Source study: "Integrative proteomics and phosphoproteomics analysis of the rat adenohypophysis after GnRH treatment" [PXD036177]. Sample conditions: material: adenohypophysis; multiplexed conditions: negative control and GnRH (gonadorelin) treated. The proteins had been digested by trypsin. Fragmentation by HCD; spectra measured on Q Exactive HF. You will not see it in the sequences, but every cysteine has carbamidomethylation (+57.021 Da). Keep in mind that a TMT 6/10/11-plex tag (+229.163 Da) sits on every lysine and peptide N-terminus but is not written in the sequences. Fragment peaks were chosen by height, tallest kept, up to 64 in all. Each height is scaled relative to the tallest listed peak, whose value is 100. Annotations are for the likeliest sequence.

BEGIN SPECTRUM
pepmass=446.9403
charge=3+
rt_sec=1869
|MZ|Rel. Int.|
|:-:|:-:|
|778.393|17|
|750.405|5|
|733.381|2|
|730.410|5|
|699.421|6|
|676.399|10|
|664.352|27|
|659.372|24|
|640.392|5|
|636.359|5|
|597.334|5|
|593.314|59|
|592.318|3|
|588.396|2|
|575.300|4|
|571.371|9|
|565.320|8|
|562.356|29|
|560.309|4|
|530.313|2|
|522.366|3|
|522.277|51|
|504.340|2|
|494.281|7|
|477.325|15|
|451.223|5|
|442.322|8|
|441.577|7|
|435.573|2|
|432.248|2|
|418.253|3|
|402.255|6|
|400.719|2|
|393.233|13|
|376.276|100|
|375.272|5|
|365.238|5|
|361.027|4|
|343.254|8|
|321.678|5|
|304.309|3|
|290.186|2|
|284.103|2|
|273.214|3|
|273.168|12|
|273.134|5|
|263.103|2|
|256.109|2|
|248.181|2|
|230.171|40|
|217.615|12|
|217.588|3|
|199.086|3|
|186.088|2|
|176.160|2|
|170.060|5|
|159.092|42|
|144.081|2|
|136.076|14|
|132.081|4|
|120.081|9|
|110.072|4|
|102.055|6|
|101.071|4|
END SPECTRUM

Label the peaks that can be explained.
101.071 is Imm-Q, 102.055 is Imm-E, 136.076 is Imm-Y, 230.171 is whole tag, 343.254 is b1, 376.276 is y1, 442.322 is b2, 477.325 is y2, 571.371 is b3, 640.392 is y3, 699.421 is b4

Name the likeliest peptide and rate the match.
LVEQYTK
Confidence in the match: confident, 98%
Likely also present: YEAANWK (3+), giving 522.277 is b2, 562.356 is y2, 593.314 is b3, 664.352 is b4, 676.399 is y3, 778.393 is b5